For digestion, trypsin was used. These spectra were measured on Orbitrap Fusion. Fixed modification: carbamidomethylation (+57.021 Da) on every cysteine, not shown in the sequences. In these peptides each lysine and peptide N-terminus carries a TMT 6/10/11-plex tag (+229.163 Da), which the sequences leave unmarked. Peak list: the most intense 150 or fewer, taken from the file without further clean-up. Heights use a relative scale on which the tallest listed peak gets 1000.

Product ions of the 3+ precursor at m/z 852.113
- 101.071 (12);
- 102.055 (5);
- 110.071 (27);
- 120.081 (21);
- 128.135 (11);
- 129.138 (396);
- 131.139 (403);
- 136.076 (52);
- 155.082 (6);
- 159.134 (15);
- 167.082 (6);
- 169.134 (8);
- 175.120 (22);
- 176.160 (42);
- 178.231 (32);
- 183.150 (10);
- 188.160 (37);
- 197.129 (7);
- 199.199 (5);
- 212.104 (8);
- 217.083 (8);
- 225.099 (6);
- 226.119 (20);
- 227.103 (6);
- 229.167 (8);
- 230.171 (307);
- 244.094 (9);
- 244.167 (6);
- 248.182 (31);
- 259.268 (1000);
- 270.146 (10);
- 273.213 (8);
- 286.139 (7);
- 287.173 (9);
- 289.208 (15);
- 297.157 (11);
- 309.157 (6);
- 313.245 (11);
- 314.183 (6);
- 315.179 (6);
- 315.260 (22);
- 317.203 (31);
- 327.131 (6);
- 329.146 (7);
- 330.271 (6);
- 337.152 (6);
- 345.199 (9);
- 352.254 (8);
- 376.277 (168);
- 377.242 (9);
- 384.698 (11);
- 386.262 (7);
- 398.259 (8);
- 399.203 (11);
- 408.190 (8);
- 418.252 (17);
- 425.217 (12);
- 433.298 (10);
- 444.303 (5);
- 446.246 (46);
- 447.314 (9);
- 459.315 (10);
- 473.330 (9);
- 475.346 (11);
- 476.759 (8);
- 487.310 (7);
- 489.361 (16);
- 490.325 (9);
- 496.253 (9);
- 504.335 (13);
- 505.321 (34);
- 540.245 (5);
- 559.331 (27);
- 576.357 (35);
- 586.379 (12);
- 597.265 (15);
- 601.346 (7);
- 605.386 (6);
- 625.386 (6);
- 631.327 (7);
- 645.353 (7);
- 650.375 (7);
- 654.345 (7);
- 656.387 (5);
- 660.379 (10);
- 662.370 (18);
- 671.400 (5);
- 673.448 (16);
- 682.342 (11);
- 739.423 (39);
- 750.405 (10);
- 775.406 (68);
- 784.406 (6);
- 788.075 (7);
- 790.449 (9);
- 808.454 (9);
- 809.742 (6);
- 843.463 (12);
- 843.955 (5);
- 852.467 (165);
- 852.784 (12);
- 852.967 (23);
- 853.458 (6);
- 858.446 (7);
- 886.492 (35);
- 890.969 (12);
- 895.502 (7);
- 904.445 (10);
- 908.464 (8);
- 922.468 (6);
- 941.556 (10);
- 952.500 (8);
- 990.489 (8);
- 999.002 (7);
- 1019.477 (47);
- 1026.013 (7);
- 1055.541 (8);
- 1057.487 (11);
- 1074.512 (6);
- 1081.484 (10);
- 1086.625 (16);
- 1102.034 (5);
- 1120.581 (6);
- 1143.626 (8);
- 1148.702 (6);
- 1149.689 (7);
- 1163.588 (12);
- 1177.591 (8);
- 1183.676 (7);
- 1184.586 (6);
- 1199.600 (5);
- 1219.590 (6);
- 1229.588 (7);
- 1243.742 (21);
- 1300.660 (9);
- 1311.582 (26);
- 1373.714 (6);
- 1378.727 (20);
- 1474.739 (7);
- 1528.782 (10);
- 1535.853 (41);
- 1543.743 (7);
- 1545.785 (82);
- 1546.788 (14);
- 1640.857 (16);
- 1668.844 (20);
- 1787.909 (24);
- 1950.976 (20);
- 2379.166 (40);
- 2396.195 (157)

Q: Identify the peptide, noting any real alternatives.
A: SELTDEDYEKFYAEK (confidence 0.99)

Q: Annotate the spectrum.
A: 102.06 = imm E; 120.08 = imm F; 128.14 = tag reporter; 129.14 = tag reporter; 131.14 = tag reporter; 136.08 = imm Y; 230.17 = cleaved tag; 289.21 = a1; 317.20 = b1; 376.28 = y1; 418.25 = a2; 446.25 = b2; 487.31 = y2-H2O; 505.32 = y2; 559.33 = b3; 576.36 = y3; 650.38 = int YEK; 660.38 = b4; 739.42 = y4; 775.41 = b5; 886.49 = y5; 904.45 = b6; 908.46 = b11^2; 1019.48 = b7; 1243.74 = y6; 1311.58 = b9; 1535.85 = y8; 1640.86 = a10; 1668.84 = b10

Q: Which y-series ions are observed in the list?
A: y1, y2, y3, y4, y5, y6 and y8.

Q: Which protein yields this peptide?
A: Chaperone protein HtpG (htpG, P46208), residues 244 to 258.